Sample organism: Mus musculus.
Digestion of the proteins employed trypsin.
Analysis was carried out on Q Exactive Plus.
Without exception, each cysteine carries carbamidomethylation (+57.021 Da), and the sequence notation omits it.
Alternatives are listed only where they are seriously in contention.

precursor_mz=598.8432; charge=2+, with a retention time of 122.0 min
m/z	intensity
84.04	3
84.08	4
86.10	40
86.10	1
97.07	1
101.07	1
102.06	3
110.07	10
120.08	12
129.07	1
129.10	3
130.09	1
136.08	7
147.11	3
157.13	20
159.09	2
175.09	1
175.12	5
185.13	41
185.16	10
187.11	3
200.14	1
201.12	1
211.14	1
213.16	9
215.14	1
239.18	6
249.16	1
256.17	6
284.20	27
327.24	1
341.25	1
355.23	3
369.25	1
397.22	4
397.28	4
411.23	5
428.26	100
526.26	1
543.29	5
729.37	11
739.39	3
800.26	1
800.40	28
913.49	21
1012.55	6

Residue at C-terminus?
Arginine, symbol R.

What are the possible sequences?
ALVLAWDPGVR
Reliability: 0.99

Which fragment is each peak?
* 428.26 = y4
* 185.13 = b2
* 86.10 = imm. L/I
* 800.40 = y7
* 284.20 = b3
* 913.49 = y8
* 157.13 = a2
* 729.37 = y6
* 185.16 = int. LV-CO
* 213.16 = int. LV
* 1012.55 = y9
* 175.12 = y1
* 411.23 = y4-NH3
* 543.29 = y5
* 397.28 = b4
* 159.09 = imm. W
* 526.26 = y5-NH3